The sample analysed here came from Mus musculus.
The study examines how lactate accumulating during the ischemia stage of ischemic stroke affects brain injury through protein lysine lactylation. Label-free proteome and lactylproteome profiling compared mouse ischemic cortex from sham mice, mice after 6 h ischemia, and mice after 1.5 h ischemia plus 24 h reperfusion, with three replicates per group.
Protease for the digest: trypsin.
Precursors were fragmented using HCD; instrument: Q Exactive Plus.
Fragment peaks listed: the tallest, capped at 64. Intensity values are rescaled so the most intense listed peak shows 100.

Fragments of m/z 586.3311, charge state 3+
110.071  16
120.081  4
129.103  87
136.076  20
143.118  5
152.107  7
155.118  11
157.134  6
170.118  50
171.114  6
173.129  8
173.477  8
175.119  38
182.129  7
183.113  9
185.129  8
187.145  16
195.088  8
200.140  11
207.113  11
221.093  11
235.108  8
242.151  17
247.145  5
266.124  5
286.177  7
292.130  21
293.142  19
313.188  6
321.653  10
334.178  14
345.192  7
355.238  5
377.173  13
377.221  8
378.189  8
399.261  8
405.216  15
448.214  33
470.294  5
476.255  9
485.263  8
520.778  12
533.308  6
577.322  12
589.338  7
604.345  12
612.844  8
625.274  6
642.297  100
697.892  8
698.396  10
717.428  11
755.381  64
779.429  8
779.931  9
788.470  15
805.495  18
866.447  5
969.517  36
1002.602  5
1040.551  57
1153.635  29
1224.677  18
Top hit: KAYGLALAK(+86.04)LGHASDR (90%)
Formula: C78H129N23O23
Theoretical neutral mass: 1755.9632 Da
Matched intensity: 76%
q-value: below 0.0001
Taxon: Mus musculus
Precursor neutral mass: 1755.971 Da
Order not fixed by the main ion series: K1-A2, G4-L5, S14-D15
Assigned peaks:
Imm-H	110.07
Imm-Y	136.08
int GL-CO	143.12
int LA-CO	157.13
int GL	171.11
y_1	175.12
b_2-H2O	182.13
b_2-NH3	183.11
int LA	185.13
int GH	195.09
b_2	200.14
int AY-CO	207.11
int YG	221.09
int AY	235.11
int GLA	242.15
int GHA	266.12
int AK(+86.04)	286.18
int AYG	292.13
y_5 2+	293.14
y_6 2+	321.65
int YGL	334.18
b_3-H2O	345.19
int GLAL	355.24
y_3	377.17
y_7 2+	378.19
int LAK(+86.04)	399.26
int AYGL	405.22
y_4	448.21
y_8-H2O 2+	476.26
y_8 2+	485.26
y_9 2+	520.78
b_5	533.31
y_10 2+	577.32
b_6	604.35
y_11 2+	612.84
y_6-NH3	625.27
y_6	642.30
y_13 2+	697.89
y_13 2+ iso1	698.40
b_7	717.43
y_7	755.38
y_14 2+	779.43
y_14 2+ iso1	779.93
b_8	788.47
y_8	969.52
b_9	1002.60
y_9	1040.55
y_10	1153.64
y_11	1224.68